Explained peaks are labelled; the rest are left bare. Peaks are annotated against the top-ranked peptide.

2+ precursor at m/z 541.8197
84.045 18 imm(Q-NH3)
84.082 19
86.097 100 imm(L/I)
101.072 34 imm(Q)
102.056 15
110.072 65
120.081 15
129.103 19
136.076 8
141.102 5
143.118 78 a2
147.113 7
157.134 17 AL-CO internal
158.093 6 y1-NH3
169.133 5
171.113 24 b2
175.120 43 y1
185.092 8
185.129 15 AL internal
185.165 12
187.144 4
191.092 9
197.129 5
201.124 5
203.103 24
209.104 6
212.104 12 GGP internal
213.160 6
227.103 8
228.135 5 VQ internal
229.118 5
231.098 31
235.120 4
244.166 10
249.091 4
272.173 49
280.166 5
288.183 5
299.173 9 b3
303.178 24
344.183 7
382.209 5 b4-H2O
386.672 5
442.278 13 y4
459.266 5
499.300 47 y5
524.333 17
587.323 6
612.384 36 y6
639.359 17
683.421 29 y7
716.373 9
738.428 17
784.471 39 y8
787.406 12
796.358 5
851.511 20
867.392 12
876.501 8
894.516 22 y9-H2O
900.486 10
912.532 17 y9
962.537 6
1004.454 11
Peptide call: AVQTALGGPIR
Estimated confidence: 0.99
Alternatives: nothing close
Mods: none
Calculated monoisotopic mass: 1081.6244 Da
Precursor mass error: +0.4 ppm
Bond coverage: 7 of 10
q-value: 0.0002
Measured neutral mass: 1081.625 Da
Stretches of unproven order: A1-V2, G8-I10

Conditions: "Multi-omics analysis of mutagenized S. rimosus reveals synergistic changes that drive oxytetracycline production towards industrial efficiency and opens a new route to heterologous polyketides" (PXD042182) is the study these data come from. The sample comes from Streptomyces rimosus subsp. rimosus. Experimental condition: material: cells. Enzyme: trypsin. Instrument of acquisition: Q Exactive HF. Note that fragments of known charge are reported as if singly charged.